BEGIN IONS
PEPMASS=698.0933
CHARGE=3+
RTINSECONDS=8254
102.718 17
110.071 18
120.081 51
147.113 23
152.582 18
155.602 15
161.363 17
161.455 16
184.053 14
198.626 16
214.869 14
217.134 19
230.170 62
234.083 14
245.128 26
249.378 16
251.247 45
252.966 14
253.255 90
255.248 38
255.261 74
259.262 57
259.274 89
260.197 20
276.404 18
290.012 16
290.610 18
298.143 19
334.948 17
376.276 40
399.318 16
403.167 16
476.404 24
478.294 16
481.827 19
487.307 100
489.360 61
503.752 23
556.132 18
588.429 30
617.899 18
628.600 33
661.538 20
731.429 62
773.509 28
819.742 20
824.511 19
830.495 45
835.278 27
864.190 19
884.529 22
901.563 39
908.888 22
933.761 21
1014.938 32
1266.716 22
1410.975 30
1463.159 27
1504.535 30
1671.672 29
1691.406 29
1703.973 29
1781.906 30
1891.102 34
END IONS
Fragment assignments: 120.081: F immonium, 230.170: tag ion, 376.276: y1, 487.307: b2, 489.360: y2, 588.429: y3, 731.429: b4, 773.509: y5, 830.495: b5, 901.563: y7
Peptide candidates:
  K(+229.16)EPFVFTLGAGQVIK(+229.16), 0.98
Modified residues: a TMT 6/10/11-plex tag on K1 and a TMT 6/10/11-plex tag on K15; Molecular formula: C94[13C]8H164N20[15N]2O24; Mass error: +4.0 ppm; Matched intensity: 27%; Bond coverage: 8 of 14

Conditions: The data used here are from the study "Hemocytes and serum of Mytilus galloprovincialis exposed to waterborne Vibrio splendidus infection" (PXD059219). Material from Mytilus galloprovincialis was analysed. Sample conditions: run type: fraction series; material: hemocytes; tmt mix: 5 control and 5 Vibrio splendidus infected pools; fraction: high pH fraction 8. Enzyme used for proteolysis: trypsin. Acquired on LTQ Orbitrap Elite.